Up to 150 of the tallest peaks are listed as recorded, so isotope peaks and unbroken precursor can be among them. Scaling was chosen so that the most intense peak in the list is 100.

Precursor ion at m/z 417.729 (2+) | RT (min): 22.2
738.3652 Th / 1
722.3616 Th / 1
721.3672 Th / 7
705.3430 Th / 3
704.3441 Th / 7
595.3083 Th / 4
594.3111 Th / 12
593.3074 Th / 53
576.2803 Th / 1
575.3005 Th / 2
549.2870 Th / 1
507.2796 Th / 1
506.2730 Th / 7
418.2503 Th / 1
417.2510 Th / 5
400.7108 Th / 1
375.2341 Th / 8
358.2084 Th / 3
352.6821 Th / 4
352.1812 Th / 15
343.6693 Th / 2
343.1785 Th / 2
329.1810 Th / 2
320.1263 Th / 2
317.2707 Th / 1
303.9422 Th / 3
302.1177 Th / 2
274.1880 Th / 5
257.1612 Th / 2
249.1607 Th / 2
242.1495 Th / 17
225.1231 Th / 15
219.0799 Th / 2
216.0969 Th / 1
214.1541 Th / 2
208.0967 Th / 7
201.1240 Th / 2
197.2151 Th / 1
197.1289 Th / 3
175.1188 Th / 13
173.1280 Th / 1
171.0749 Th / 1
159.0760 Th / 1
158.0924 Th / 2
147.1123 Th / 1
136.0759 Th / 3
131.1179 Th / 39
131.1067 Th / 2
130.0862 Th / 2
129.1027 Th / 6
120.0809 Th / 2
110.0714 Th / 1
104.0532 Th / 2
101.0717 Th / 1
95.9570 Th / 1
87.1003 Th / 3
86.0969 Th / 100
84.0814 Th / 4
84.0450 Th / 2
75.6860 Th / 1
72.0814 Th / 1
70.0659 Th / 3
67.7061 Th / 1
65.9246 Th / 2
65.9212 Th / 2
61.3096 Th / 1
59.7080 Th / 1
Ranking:
1) LQSMTVR (prob. 99%)
PTMs: none
Elemental formula: C34H63N11O11S
Theoretical neutral mass: 833.4429 Da
Intensity explained: 73%
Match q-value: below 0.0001
Source protein: Titin (Ttn, A2ASS6)
Protein positions: 110-116
Measured neutral mass: 833.443 Da
Annotation: 175.1188 (y1), 274.1880 (y2), 375.2341 (y3), 506.2730 (y4), 593.3074 (y5), 721.3672 (y6), 242.1495 (b2), 329.1810 (b3), 158.0924 (y1-NH3), 257.1612 (y2-NH3), 358.2084 (y3-NH3), 575.3005 (y5-H2O), 576.2803 (y5-NH3), 704.3441 (y6-NH3), 352.1812 (y6-H2O++), 225.1231 (b2-NH3), 214.1541 (a2), 173.1280 (internal-TV-CO), 201.1240 (internal-TV), 216.0969 (internal-QS), 219.0799 (internal-SM), 302.1177 (internal-SMT-H2O), 320.1263 (internal-SMT), 72.0814 (immonium V), 84.0450 (immonium Q-NH3), 86.0969 (immonium L/I), 101.0717 (immonium Q), 104.0532 (immonium M), 87.1003 (immonium L/I isotope), 352.6821 (y6-H2O++ isotope), 507.2796 (y4 isotope), 594.3111 (y5 isotope), 705.3430 (y6-NH3 isotope)

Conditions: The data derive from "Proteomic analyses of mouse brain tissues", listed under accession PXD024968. Sample species: Mus musculus. The proteins had been digested by trypsin. Instrument: Q Exactive HF (fragmentation by HCD).